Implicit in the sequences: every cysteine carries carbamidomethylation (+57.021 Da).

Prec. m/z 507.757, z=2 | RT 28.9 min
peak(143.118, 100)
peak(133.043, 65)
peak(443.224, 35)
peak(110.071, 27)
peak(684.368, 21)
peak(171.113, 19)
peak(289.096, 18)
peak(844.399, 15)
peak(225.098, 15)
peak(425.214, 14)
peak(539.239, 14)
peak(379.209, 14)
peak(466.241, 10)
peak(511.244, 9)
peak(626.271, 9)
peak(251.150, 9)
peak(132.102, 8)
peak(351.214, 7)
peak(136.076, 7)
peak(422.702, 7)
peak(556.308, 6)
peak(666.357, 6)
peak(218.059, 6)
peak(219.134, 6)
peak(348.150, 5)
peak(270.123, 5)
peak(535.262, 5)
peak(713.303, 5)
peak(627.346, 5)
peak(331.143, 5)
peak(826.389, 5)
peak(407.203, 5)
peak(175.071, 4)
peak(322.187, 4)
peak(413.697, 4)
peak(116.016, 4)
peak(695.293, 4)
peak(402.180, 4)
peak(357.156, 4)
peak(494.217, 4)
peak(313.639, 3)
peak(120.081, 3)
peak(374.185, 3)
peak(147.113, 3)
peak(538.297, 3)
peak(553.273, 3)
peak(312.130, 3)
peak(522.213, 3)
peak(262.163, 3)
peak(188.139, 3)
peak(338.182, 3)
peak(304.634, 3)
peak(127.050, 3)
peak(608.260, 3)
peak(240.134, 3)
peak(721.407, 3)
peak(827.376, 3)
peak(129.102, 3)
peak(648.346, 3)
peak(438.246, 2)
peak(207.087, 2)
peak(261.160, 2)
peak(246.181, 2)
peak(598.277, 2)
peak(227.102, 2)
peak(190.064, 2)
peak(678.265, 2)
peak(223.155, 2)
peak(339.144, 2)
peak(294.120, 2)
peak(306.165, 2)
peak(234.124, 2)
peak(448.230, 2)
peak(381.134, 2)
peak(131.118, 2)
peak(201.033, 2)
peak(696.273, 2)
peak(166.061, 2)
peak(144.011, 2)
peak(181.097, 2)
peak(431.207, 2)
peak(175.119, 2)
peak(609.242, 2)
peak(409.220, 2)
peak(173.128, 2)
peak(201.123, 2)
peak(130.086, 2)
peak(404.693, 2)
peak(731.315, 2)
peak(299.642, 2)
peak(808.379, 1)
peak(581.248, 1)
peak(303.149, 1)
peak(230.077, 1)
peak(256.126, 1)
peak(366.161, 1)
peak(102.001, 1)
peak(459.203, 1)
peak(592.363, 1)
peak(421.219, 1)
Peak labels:
ion	m/z
y1 +I	132.102
y2 +S	219.134
y3 +S	306.165
y4 +H	443.224
y5 +I	556.308
y6 +A	627.346
y7 +G	684.368
y8 +C	844.399
y8++	422.702
b2 +GL	171.113
b3 +C	331.143
b5 +GA	459.203
y2-H2O	201.123
y4-H2O	425.214
y5-H2O	538.297
y7-H2O	666.357
y8-H2O	826.389
y8-H2O++	413.697
a2	143.118
a3	303.149
a5	431.207
SS internal	175.071
CG-CO internal	190.064
HS-H2O internal	207.087
CG internal	218.059
IH-CO internal	223.155
HS internal	225.098
IH internal	251.150
CGA internal	289.096
HSS-H2O internal	294.120
HSS internal	312.130
AIH internal	322.187
IHS internal	338.182
GAIH internal	379.209
LCGA internal	402.180
AIHS internal	409.220
imm. H	110.071
imm. C(cam)	133.043
Assignment: GLCGAIHSSI (confidence 99%)
Theoretical neutral mass: 1013.4964 Da | Share of listed intensity explained: 70% | Backbone bonds with an ion: 8 of 9 | From protein: ATP synthase F(1) complex subunit gamma, mitochondrial (ATP5F1C, P36542) | Residues: 101-110 | Residues the ladder does not order: G1-L2

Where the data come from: The origin of the sample is Homo sapiens. Sample conditions: clinical group: histologically normal; time: adult; material: heart; extract: basic reversed-phase peptide fractionation; method: basic reversed-phase fractionation, LTQ Orbitrap Velos; fraction: 05. Frag. method: HCD.